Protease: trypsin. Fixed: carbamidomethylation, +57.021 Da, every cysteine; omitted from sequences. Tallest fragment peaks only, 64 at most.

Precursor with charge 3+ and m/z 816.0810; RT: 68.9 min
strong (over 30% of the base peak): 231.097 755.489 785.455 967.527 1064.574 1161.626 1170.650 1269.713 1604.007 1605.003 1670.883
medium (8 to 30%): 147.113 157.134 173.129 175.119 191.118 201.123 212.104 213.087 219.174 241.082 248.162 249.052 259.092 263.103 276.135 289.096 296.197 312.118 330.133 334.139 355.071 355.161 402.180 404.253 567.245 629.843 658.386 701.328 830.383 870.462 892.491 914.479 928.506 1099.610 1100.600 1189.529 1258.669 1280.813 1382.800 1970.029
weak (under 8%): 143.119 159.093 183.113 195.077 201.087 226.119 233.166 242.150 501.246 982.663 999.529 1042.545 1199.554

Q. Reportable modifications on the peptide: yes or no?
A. None to report.

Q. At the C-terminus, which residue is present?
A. K (lysine).

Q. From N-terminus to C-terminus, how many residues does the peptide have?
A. Peptide length = 23 residues.

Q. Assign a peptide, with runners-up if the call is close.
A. EEAFDAICQLVAGKEPANVGVTK (prob. 99%)

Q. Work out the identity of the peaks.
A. 147.113 [y1]; 248.162 [y2]; 404.253 [y4]; 785.455 [y8]; 914.479 [y9]; 1099.610 [y11]; 1170.650 [y12]; 1269.713 [y13]; 1382.800 [y14]; 1670.883 [y16]; 892.491 [y17++]; 1970.029 [y19]; 259.092 [b2]; 330.133 [b3]; 241.082 [b2-H2O]; 312.118 [b3-H2O]; 231.097 [a2]; 334.139 [internal AFD]; 402.180 [internal ICQ]; 501.246 [internal CQLV]
Probably mixed in: EAFQPQEPDFPPPPPDLEQLR (3+), giving 175.119 [y1]; 201.087 [b2]; 658.386 [y5]; 701.328 [b6]; 870.462 [y7]; 967.527 [y8]; 1064.574 [y9]; 1161.626 [y10]